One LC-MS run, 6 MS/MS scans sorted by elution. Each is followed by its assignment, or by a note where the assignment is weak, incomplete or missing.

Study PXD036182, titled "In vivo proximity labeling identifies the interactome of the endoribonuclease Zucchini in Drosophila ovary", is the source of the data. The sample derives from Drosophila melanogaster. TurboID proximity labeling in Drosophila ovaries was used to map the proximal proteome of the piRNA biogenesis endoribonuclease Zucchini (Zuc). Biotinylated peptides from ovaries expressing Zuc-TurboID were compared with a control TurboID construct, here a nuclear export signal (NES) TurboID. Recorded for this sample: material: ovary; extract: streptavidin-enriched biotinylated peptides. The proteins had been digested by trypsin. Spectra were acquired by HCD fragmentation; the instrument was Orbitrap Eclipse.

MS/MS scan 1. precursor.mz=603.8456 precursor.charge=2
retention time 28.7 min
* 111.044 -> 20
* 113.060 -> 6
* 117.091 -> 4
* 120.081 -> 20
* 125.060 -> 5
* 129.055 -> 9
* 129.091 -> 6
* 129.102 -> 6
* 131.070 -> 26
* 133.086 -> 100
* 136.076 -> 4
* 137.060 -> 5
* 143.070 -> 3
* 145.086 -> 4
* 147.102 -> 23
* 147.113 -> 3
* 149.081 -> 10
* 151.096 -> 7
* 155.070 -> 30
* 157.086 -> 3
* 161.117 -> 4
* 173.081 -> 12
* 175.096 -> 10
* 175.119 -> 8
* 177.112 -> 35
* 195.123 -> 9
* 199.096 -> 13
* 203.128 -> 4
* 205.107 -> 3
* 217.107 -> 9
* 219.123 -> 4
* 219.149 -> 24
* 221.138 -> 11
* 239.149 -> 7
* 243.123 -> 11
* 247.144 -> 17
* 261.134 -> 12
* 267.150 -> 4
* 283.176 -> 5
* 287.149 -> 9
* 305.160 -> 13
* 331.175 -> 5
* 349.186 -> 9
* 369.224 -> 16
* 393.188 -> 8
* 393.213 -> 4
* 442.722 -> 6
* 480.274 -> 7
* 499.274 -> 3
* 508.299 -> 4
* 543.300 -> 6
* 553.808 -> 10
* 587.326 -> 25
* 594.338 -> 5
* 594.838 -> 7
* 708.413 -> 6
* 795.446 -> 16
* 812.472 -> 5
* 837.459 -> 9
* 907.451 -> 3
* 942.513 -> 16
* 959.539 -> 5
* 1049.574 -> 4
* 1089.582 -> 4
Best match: VFFSSIRPPR with an M+1 precursor (near certain, 99%)
Share of listed intensity explained: 25%; Protein's organism: Drosophila melanogaster
Annotation: 175.12 [y(1) +R] | 369.22 [y(3) +PP] | 812.47 [y(7)] | 959.54 [y(8) +F] | 480.27 [y(8) 2+] | 553.81 [y(9) 2+ +F] | 247.14 [b(2) +VF] | 837.46 [b(7)] | 508.30 [y(4)-NH3] | 708.41 [y(6)-NH3] | 795.45 [y(7)-NH3] | 942.51 [y(8)-NH3] | 1089.58 [y(9)-NH3] | 219.15 [a(2)] | 594.34 [prec-H2O 2+] | 120.08 [immonium F] | 594.84 [prec-H2O 2+ isotope]

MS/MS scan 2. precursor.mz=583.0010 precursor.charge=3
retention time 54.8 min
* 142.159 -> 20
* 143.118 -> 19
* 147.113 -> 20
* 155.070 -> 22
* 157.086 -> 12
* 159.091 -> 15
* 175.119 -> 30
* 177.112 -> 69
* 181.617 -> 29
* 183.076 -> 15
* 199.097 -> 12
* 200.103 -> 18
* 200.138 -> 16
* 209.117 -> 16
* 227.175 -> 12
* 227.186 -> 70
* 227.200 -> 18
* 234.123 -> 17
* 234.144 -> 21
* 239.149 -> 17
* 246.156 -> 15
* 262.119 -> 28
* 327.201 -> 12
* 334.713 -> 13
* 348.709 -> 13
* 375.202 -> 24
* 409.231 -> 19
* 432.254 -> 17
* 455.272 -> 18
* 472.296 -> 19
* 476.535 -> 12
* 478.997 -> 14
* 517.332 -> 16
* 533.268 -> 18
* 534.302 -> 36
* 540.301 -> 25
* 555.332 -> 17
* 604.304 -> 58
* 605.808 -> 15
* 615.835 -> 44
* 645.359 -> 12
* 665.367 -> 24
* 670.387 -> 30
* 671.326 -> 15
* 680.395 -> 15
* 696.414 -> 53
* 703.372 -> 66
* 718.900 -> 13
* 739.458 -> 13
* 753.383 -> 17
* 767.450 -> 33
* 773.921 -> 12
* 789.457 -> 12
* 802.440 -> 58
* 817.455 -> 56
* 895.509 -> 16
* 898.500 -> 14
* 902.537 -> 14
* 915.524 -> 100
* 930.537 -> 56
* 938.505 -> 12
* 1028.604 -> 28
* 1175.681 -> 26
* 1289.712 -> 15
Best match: (cam)-RLTIEFLHYVIASK (toss-up, 50%); alternatively RLTIE(cam)FLHYVIASK (long shot, 5%); alternatively another sequence or form (toss-up, 45%)
Positional isomers that this scan does not fully resolve.
Annotation for the first candidate: 147.11 [y(1) +K] | 234.14 [y(2) +S] | 517.33 [y(5) +VIA] | 680.40 [y(6) +Y] | 670.39 [b(5)] | 817.46 [b(6) +F] | 409.23 [b(6) 2+] | 930.54 [b(7) +L] | 534.30 [b(8) 2+ +H] | 615.84 [b(9) 2+ +Y] | 665.37 [b(10) 2+ +V] | 789.46 [a(6)]

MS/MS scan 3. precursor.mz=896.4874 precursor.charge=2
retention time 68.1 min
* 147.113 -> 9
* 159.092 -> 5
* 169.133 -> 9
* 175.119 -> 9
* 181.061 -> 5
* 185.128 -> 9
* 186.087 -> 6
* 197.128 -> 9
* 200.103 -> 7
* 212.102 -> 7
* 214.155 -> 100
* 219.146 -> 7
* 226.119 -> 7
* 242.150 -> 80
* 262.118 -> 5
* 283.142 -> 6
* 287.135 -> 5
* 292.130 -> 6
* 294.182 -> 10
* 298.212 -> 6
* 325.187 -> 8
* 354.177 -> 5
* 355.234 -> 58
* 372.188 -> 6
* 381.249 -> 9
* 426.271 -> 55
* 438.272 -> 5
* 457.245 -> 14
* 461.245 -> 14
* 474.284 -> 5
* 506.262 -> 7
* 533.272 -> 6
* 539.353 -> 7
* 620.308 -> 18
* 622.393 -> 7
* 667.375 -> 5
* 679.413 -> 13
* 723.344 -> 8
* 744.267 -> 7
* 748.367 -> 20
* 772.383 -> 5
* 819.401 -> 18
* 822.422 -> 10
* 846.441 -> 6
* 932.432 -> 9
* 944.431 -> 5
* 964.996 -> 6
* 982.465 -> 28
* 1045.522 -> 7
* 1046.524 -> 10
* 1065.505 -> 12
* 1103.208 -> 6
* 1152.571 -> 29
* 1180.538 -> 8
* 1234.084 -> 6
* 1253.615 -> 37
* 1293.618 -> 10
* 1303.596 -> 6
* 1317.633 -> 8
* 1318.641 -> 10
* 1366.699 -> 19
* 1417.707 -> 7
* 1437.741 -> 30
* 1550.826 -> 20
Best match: (cam)-ALLALTGIYAGAYYFK (likely, 70%); alternatively another sequence or form (long shot, 30%)
Annotation: 147.11 [y(1) +K] | 294.18 [y(2) +F] | 457.25 [y(3) +Y] | 620.31 [y(4) +Y] | 748.37 [y(6) +GA] | 819.40 [y(7) +A] | 982.47 [y(8) +Y] | 1152.57 [y(10) +GI] | 1253.62 [y(11) +T] | 1366.70 [y(12) +L] | 1437.74 [y(13) +A] | 1550.83 [y(14) +L] | 242.15 [b(2) +(cam)-AL] | 355.23 [b(3) +L] | 426.27 [b(4) +A] | 539.35 [b(5) +L] | 622.39 [b(6)-H2O] | 679.41 [b(7)-H2O] | 214.16 [a(2)] | 185.13 [internal-LA] | 200.10 [internal-AGA] | 292.13 [internal-YAG] | 298.21 [internal-LLA]

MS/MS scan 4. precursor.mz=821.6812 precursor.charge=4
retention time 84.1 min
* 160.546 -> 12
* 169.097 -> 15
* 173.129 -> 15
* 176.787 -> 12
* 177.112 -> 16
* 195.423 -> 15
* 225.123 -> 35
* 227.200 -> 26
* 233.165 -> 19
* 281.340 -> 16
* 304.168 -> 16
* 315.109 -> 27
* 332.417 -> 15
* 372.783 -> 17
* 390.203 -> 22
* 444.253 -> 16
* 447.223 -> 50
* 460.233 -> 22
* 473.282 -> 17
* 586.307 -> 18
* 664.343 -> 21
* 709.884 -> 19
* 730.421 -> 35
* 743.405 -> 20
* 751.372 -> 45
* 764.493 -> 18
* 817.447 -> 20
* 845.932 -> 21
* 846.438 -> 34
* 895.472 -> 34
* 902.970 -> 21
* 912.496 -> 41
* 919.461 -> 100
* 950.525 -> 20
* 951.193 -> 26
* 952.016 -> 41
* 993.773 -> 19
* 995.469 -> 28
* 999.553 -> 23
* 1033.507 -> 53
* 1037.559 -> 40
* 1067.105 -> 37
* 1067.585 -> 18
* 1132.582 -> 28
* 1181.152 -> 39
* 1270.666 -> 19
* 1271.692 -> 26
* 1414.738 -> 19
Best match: LRPLSYPQTDVFLIC(cam)FSLVNPASFENVR with an M+1 precursor (very likely, 90%)
Share of listed intensity explained: 27%
Annotation: 664.34 [y(5)] | 751.37 [y(6) +S] | 919.46 [y(8) +PA] | 460.23 [y(8) 2+] | 1033.51 [y(9) +N] | 1132.58 [y(10) +V] | 730.42 [b(6)] | 586.31 [b(10) 2+] | 1270.67 [b(11) +V]

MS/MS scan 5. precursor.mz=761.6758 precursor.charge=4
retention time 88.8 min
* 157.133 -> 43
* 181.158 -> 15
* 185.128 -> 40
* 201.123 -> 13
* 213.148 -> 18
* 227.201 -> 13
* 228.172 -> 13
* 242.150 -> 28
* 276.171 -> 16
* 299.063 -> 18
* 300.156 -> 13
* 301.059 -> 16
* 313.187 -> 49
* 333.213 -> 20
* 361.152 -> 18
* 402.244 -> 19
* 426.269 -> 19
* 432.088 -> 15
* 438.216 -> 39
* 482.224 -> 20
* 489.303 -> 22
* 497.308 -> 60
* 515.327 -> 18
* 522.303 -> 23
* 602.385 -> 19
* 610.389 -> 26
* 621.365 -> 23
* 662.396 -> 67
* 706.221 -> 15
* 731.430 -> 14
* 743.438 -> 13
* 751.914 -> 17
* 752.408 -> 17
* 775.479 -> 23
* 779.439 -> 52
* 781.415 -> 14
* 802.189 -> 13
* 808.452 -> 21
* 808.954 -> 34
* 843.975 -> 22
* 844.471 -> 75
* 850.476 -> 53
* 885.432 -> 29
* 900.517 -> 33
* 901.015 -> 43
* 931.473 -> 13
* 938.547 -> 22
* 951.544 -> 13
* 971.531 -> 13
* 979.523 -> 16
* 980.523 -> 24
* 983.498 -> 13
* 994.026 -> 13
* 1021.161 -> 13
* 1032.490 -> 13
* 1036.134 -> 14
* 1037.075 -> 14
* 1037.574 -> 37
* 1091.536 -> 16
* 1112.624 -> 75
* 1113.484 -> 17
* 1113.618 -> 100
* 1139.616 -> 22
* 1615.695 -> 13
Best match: AIQLAISC(cam)LSSVLAIDFKPN(deam)GIEIGVVSK (very likely, 85%); alternatively another sequence or form (long shot, 15%)
Share of listed intensity explained: 41%; Protein's organism: Drosophila melanogaster
Annotation: 333.21 [y(3) +VSK] | 489.30 [y(5) +GV] | 602.39 [y(6) +I] | 731.43 [y(7) +E] | 1113.62 [y(11)] | 621.37 [y(12) 2+ +K] | 752.41 [y(14) 2+ +DF] | 808.95 [y(15) 2+ +I] | 844.47 [y(16) 2+ +A] | 901.02 [y(17) 2+ +L] | 1037.57 [y(20) 2+ +SSV] | 185.13 [b(2) +AI] | 313.19 [b(3) +Q] | 426.27 [b(4) +L] | 497.31 [b(5) +A] | 610.39 [b(6) +I] | 157.13 [a(2)] | 300.16 [internal-AID] | 361.15 [internal-ISC(cam)]

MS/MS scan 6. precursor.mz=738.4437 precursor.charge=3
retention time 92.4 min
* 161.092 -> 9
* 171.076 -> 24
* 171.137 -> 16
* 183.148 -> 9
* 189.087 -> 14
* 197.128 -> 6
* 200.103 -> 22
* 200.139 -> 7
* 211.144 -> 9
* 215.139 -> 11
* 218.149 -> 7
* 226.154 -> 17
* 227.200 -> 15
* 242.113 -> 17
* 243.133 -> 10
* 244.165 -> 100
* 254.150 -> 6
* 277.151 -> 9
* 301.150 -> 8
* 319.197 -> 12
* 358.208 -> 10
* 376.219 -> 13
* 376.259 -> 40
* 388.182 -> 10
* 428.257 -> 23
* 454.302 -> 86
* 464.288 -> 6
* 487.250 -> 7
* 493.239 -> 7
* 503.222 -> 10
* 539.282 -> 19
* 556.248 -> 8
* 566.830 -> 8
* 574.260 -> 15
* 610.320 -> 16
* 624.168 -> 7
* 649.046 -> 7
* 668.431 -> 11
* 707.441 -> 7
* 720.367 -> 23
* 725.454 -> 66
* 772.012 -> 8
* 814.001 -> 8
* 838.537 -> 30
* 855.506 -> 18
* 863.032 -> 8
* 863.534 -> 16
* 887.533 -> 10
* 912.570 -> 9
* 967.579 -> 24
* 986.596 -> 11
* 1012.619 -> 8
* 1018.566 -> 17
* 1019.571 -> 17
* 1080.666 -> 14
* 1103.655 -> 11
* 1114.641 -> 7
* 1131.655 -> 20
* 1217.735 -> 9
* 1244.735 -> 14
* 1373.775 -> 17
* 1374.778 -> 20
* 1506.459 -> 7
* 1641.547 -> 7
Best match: STAQVVLRYLIEIGTIPLPK with an M+2 precursor (near certain, 99%)
Share of listed intensity explained: 68%
Annotation: 244.17 [y(2) +PK] | 454.30 [y(4) +PL] | 668.43 [y(6) +TI] | 725.45 [y(7) +G] | 838.54 [y(8) +I] | 967.58 [y(9) +E] | 1080.67 [y(10) +I] | 863.03 [y(15) 2+] | 912.57 [y(16) 2+ +V] | 189.09 [b(2) +ST] | 388.18 [b(4) +AQ] | 487.25 [b(5) +V] | 855.51 [b(8) +VLR] | 428.26 [b(8) 2+] | 1018.57 [b(9) +Y] | 1131.66 [b(10) +L] | 1244.74 [b(11) +I] | 1373.78 [b(12) +E] | 226.15 [y(2)-H2O] | 707.44 [y(7)-H2O] | 171.08 [b(2)-H2O] | 242.11 [b(3)-H2O] | 161.09 [a(2)] | 1103.66 [a(10)] | 183.15 [internal-IP-CO] | 197.13 [internal-TI-H2O] | 200.10 [internal-AQ] | 211.14 [internal-IP] | 215.14 [internal-TI] | 243.13 [internal-IE] | 301.15 [internal-TAQ] | 863.53 [y(15) 2+ isotope] | 1019.57 [b(9) isotope] | 1374.78 [b(12) isotope]